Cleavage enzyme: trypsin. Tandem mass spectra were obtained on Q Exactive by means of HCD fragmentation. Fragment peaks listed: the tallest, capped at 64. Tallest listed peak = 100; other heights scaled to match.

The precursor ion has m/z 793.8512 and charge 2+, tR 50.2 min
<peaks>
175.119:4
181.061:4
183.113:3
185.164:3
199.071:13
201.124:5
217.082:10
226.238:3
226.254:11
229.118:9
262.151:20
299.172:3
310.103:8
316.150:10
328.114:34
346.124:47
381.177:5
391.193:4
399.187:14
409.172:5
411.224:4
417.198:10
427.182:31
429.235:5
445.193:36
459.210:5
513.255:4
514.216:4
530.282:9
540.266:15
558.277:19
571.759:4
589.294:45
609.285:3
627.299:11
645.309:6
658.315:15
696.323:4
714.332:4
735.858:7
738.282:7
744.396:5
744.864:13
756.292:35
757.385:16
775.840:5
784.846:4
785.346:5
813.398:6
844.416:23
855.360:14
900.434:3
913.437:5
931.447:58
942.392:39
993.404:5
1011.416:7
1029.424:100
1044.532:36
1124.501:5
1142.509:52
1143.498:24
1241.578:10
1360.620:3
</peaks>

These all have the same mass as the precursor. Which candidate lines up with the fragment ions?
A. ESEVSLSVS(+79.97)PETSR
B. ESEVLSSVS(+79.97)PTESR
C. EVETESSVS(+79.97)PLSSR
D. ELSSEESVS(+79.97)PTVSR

Answer B: ESEVLSSVS(+79.97)PTESR. Ion types: b and y; matched: 13 for A, 16 for B, 4 for C and 3 for D.

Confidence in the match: 0.99
Peak annotations:
y1 175.119
internal-LS-H2O 183.113
b2-H2O 199.071
internal-LS 201.124
b2 217.082
internal-EV 229.118
y2 262.151
internal-SEV 316.150
b3-H2O 328.114
b3 346.124
y3 391.193
a4 417.198
b4-H2O 427.182
internal-SEVL 429.235
b4 445.193
a5 530.282
b5-H2O 540.266
b5 558.277
y10 2+ 571.759
y5 589.294
b6-H2O 627.299
b6 645.309
y6-H3PO4 658.315
b7-H2O 714.332
y6-H2O 738.282
p-H3PO4 2+ 744.864
y6 756.292
y7-H3PO4 757.385
p-H2O 2+ 784.846
p-H2O 2+ 13C 785.346
b8-H2O 813.398
y8-H3PO4 844.416
y7 855.360
b9-H3PO4 900.434
y9-H3PO4 931.447
y8 942.392
y9-H2O 1011.416
y9 1029.424
y10-H3PO4 1044.532
y10-H2O 1124.501
y10 1142.509
y11 1241.578